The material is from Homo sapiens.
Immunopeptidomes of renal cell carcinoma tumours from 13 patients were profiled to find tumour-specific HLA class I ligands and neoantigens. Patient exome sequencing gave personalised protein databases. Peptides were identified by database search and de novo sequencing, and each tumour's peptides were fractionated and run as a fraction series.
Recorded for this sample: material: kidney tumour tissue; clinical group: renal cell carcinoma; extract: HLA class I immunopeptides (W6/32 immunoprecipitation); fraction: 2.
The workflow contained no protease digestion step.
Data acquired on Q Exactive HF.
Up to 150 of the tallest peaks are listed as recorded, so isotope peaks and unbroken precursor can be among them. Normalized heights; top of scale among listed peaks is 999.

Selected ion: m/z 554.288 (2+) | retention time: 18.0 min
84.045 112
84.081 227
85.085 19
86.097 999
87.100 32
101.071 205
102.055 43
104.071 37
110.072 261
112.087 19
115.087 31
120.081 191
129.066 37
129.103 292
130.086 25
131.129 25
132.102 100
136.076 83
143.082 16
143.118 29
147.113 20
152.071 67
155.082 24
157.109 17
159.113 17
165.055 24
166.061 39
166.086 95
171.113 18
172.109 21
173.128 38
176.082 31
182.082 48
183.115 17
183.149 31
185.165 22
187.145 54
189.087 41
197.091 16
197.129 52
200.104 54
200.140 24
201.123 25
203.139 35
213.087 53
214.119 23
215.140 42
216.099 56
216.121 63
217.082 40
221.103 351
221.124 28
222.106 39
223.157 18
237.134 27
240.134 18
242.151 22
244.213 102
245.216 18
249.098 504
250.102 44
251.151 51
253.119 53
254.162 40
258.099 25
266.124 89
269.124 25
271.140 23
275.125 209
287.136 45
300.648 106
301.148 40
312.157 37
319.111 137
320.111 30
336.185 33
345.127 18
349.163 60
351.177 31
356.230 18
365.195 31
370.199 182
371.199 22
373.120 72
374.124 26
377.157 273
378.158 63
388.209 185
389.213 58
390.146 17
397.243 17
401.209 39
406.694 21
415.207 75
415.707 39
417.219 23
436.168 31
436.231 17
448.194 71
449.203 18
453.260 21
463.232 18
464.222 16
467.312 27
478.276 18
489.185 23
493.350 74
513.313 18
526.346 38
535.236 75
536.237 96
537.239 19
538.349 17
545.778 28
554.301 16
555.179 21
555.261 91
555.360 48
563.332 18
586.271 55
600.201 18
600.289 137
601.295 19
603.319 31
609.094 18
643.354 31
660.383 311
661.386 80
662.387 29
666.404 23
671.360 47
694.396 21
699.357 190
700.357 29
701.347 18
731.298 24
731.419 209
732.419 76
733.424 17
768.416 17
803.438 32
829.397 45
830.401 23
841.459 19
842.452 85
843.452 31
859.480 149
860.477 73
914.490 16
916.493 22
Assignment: [Gln->pyro-Glu]-QHQAPRQLF - very high
Modified residues: cyclisation to pyroglutamate on the N-terminus; Molecular formula: C50H74N16O13; Calculated mass: 1106.5621 Da; Bonds covered: 7 of 8; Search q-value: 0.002; Organism: Homo sapiens; Observed mass: 1106.561 Da
Identified fragments:
166.086: y1
563.332: y4
660.383: y5
731.419: y6
859.480: y7
249.098: b2
377.157: b3
448.194: b4
701.347: b6
351.177: b6^2
415.207: b7^2
643.354: y5-NH3
842.452: y7-NH3
406.694: b7-NH3^2
463.232: b8-NH3^2
84.045: a1
221.103: a2
349.163: a3
545.778: precursor-NH3^2
172.109: int QA-CO
200.104: int QA
242.151: int QL
254.162: int PR
266.124: int HQ
453.260: int QAPR
86.097: Imm-L/I
101.071: Imm-Q
110.072: Imm-H
112.087: Imm-R-NH3
120.081: Imm-F
87.100: Imm-L/I 13C
222.106: a2 13C
250.102: b2 13C
378.158: b3 13C
415.707: b7^2 13C
661.386: y5 13C
662.387: y5 13C2
732.419: y6 13C
733.424: y6 13C2
843.452: y7-NH3 13C
860.477: y7 13C